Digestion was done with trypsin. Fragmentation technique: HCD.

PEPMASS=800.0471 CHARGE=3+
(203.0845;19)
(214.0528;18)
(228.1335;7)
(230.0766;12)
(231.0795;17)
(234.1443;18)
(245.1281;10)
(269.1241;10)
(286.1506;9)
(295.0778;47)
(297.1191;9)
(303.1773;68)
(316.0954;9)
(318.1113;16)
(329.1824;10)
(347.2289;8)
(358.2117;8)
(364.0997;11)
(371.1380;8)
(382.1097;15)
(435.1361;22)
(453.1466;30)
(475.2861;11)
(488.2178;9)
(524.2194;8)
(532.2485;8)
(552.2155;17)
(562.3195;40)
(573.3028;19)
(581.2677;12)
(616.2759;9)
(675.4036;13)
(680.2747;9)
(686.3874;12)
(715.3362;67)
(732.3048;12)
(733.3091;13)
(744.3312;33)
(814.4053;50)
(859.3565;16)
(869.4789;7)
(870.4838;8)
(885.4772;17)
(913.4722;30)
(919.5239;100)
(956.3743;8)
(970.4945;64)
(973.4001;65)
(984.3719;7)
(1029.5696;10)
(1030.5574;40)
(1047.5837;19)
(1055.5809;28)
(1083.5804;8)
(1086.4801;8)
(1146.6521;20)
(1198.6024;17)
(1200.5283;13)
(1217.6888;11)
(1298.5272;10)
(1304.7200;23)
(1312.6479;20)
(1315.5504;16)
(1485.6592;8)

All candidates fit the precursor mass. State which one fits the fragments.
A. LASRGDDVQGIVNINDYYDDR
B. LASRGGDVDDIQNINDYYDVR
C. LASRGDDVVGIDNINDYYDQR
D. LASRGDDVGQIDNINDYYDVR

C. Matched b and y fragment ions: 2 for A, 1 for B, 16 for C and 2 for D.

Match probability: 99%
What each peak is:
m/z 228.13: int NI
m/z 230.08: int DN
m/z 286.15: y2-NH3
m/z 303.18: y2
m/z 581.27: y4
m/z 715.34: b7
m/z 744.33: y5
m/z 814.41: b8
m/z 859.36: y6
m/z 885.48: a9
m/z 913.47: b9
m/z 956.37: y7-NH3
m/z 970.49: b10
m/z 973.40: y7
m/z 1055.58: a11
m/z 1083.58: b11
m/z 1086.48: y8
m/z 1198.60: b12
m/z 1200.53: y9
m/z 1298.53: y10-NH3
m/z 1312.65: b13
m/z 1315.55: y10
m/z 1485.66: y12
Another precursor seems to contribute: M[Oxidation]M[Oxidation]SAVQPFISGAISK (2+), giving y2 234.14, b2 295.08, y3 347.23, b3 382.11, b4 453.15, y5 475.29, b5 552.22, y6 562.32, y7 675.40, b6 680.27, y9 919.52, y10 1047.58, y11 1146.65, y12 1217.69, y13 1304.72